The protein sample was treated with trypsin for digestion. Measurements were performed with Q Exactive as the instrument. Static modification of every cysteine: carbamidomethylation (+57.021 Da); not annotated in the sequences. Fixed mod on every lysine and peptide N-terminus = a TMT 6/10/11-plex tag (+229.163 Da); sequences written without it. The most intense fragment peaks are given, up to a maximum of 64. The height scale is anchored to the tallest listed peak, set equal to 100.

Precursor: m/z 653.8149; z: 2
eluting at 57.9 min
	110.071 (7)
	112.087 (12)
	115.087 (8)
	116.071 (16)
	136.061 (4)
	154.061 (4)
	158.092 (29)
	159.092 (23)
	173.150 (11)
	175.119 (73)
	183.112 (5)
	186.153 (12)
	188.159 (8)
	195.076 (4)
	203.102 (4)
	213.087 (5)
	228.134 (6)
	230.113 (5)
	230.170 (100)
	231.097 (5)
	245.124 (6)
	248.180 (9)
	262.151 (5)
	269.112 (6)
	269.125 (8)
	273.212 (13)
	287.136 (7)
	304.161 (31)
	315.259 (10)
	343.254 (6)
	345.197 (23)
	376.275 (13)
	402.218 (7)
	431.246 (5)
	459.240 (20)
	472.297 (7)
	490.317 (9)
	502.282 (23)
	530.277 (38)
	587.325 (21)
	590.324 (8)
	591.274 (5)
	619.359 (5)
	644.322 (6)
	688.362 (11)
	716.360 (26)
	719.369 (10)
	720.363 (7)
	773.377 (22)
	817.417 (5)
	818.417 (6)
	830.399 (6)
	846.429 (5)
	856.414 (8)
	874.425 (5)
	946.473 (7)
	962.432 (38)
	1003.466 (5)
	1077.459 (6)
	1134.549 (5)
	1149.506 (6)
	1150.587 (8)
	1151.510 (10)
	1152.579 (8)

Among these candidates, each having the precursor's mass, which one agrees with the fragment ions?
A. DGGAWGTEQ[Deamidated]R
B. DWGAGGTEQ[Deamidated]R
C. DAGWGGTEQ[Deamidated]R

Answer A: DGGAWGTEQ[Deamidated]R.

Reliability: very high, 99%
Labelled peaks:
* 175.119 = y1
* 304.161 = y2
* 591.274 = y5
* 962.432 = y9
* 345.197 = b1
* 402.218 = b2
* 459.240 = b3
* 530.277 = b4
* 716.360 = b5
* 773.377 = b6
* 874.425 = b7
* 1003.466 = b8
* 158.092 = y1-NH3
* 287.136 = y2-NH3
* 856.414 = b7-H2O
* 431.246 = a3
* 502.282 = a4
* 688.362 = a5
* 846.429 = a7
* 203.102 = int. TE-CO
* 213.087 = int. TE-H2O
* 231.097 = int. TE
* 112.087 = imm R-NH3
* 159.092 = imm W
* 230.170 = whole tag